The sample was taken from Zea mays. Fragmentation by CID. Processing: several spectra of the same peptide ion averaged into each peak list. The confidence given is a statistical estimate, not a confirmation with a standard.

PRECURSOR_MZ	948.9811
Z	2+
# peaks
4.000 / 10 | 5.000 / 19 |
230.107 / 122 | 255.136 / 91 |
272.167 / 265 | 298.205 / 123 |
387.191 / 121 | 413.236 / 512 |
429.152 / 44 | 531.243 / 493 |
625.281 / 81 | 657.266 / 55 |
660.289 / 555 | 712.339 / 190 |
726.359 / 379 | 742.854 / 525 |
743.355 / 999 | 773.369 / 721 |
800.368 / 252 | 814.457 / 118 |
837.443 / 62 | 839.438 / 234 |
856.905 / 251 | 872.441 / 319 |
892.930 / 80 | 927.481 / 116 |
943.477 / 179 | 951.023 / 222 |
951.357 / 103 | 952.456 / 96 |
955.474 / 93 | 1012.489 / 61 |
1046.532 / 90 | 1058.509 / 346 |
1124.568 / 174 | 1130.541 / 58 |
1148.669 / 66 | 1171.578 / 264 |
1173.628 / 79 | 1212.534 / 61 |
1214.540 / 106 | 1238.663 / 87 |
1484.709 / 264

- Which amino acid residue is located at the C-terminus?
  Arginine [R].

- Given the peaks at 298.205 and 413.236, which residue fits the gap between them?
  With a residue mass of 115.027, aspartate (D) matches the gap of 115.031.

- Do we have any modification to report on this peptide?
  No, none to report.

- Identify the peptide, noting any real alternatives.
  LALDPSELDAVLEGSDPR (99%)

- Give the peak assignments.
  y2-NH3 (255.136), y2 (272.167), b3 (298.205), y3 (387.191), b4 (413.236), int DPSE (429.152), y5 (531.243), y6 (660.289), b7 (726.359), y14^2 (742.854), y7 (773.369), y15^2 (800.368), b8 (839.438), y16^2 (856.905), y8 (872.441), y9 (943.477), y10 (1058.509), b11 (1124.568), y11 (1171.578), y14 (1484.709)

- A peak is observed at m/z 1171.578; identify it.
  The annotation at m/z 1171.578 is y11, which stands for the last 11 residues (LDAVLEGSDPR), charge 1+.